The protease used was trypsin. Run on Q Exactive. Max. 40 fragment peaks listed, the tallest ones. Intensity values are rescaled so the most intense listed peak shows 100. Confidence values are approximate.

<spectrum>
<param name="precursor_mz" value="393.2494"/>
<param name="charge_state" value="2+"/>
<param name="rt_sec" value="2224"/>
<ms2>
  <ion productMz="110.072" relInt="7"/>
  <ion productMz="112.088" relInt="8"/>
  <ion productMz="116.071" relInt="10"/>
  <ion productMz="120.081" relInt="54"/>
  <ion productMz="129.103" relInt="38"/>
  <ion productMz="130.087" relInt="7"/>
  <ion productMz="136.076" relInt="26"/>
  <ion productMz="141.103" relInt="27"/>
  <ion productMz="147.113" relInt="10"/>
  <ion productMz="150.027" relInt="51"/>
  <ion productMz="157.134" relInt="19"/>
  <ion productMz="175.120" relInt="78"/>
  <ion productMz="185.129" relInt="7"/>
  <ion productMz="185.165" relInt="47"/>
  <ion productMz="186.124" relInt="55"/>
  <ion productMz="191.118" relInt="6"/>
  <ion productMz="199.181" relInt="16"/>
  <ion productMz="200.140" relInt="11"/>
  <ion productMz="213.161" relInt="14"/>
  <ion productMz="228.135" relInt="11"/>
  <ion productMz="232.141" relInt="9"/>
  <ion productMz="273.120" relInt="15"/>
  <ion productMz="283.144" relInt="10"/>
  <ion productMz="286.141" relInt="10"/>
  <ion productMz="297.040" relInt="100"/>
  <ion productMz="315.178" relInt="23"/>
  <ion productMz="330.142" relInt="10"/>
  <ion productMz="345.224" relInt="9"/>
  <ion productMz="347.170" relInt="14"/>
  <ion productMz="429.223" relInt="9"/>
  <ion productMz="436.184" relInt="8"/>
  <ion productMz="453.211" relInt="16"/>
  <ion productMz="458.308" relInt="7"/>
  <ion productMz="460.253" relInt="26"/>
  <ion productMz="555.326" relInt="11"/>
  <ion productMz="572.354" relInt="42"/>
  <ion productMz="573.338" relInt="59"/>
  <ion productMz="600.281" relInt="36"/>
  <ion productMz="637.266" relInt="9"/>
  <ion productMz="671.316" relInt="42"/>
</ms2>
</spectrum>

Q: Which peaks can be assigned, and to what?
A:
175.120	y1
347.170	y3
460.253	y4
573.338	y5
213.161	b2
273.120	y2-NH3
330.142	y3-NH3
555.326	y5-H2O
185.165	a2
286.141	internal-IGD
112.088	immonium R-NH3

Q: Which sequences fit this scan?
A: VIIIGDR
Probability: 95%
Other possibilities: none in contention

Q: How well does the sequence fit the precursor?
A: Against the calculated m/z of 393.2476, the error is +4.5 ppm.